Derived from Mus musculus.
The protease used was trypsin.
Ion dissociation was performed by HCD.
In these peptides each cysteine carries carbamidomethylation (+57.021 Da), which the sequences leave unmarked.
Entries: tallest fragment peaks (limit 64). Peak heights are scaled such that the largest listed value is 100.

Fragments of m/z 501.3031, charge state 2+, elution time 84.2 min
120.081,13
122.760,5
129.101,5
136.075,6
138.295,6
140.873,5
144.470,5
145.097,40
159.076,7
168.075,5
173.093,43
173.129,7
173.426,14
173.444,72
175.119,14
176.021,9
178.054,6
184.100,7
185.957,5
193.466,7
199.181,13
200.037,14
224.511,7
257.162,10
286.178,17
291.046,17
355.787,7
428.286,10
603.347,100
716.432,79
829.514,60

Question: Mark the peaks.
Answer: y1+ (175.119); y5+ (603.347); y6+ (716.432); y7+ (829.514); b2+ (173.093); b3+ (286.178); y2-NH3+ (257.162); a2+ (145.097)

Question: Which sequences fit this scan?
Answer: TALITEVVR - 99%